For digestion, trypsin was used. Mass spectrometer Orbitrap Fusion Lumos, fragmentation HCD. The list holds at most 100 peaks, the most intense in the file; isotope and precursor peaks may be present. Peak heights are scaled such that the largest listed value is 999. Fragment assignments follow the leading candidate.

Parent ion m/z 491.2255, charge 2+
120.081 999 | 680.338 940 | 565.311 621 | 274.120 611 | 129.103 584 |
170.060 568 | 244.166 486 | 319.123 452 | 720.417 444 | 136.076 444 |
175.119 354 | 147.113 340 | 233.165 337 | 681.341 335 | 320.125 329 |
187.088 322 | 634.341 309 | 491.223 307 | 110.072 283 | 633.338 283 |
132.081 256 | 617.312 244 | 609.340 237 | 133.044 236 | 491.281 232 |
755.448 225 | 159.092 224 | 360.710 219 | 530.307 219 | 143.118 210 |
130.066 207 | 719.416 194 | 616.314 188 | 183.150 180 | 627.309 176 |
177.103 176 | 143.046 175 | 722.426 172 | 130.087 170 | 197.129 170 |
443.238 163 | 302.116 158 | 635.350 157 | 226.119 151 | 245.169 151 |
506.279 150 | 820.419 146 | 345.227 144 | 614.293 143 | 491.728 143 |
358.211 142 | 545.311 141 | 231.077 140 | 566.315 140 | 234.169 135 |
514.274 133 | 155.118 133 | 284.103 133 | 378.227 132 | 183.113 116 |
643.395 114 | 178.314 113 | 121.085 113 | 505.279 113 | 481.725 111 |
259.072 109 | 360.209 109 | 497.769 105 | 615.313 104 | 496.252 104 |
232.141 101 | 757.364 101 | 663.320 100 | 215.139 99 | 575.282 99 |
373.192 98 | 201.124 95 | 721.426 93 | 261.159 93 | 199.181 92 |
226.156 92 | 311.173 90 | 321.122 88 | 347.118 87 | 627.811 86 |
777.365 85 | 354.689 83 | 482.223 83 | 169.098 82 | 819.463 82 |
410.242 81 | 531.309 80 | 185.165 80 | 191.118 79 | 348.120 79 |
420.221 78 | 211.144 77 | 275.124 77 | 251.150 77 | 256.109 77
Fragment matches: imm(Y) at 136.08 | imm(W) at 159.09 | y1+ at 175.12 | y2+ at 232.14 | a2+ at 274.12 | a2+ 13C at 275.12 | b2-H2O+ at 284.10 | b2+ at 302.12 | y3+ at 345.23 | prec++ at 491.22 | prec++ 13C at 491.73 | y5+ at 565.31 | y5+ 13C at 566.32 | y6+ at 680.34 | y6+ 13C at 681.34
Best hit: DWDGYLGR
Reliability: 98%
Calculated mass: 980.4352 Da | Precursor mass error: +1.3 ppm | Backbone bonds with an ion: 5 of 7 | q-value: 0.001